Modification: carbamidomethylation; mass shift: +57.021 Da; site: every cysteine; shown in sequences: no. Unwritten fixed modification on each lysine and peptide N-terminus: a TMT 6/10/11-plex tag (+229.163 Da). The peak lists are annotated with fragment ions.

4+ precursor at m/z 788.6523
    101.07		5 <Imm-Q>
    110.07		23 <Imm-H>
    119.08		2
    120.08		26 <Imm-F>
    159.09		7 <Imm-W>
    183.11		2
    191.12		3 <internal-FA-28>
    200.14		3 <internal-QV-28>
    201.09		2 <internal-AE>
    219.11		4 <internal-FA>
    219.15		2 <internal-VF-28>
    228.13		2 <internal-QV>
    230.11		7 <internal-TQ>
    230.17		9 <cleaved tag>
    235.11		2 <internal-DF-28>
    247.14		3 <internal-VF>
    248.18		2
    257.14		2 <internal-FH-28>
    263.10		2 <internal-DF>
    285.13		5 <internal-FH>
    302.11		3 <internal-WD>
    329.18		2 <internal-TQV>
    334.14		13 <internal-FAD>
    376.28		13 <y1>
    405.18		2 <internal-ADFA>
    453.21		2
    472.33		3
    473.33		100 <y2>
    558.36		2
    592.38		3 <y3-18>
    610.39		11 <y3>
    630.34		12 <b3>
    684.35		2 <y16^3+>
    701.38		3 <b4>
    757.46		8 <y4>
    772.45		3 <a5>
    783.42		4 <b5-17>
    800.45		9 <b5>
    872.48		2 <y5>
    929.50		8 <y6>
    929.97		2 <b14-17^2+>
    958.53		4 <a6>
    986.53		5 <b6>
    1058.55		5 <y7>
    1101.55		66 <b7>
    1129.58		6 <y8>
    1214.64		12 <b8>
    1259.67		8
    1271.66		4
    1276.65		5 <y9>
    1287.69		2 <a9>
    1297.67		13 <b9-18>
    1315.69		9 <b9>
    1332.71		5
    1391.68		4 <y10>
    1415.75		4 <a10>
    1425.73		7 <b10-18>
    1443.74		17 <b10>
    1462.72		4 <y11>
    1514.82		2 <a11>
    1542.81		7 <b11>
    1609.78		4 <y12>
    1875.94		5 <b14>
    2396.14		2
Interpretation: REDAVWDLTQVFADFAEGDFHPK 99%
Calculated monoisotopic mass: 3150.5816 Da
Precursor error: -0.5 ppm
Intensity explained: 94%
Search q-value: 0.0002
Protein: Uncharacterized protein SAV0968 (SAV0968, Q99VC2)
Order not fixed by the main ion series: R1-D3

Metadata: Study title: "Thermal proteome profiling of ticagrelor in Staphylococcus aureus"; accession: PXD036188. Sampled organism(s): Staphylococcus aureus. Recorded for this sample: tmt mix: ticagrelor doses and temperatures (2D thermal proteome profiling). The protease used was trypsin. Measured on Q Exactive.